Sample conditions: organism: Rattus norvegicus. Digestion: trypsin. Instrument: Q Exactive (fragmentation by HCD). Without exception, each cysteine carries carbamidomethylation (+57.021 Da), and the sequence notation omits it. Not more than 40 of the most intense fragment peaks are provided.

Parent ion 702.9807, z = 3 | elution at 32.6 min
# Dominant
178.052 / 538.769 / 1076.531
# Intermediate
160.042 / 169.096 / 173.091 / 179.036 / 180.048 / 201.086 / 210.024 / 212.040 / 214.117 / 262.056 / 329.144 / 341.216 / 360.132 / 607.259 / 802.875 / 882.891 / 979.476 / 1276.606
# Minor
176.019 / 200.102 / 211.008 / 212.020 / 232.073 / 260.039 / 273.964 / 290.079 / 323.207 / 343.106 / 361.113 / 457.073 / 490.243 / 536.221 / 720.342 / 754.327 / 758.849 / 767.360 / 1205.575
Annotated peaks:
214.117: b3
323.207: PPK internal
329.144: AQE internal
343.106: AEC-18 internal
360.132: CAQ internal
361.113: AEC internal
490.243: y8(2+)
538.769: y9(2+)
754.327: y6
758.849: y13-17(2+)
767.360: y13(2+)
802.875: y14(2+)
882.891: y15(2+)
979.476: y8
1076.531: y9
1205.575: y10
1276.606: y11
Best candidate: AAAECAQEAEPPKSEESFR
P(correct): 99%
Elemental formula: C87H135N25O34S | Calculated monoisotopic mass: 2105.9324 Da | Precursor error: -5.8 ppm | Explained intensity: 36% | Cleavages seen: 9 of 18 | Residues whose order the peaks leave open: Q7-E8, P12-K13, S14-R19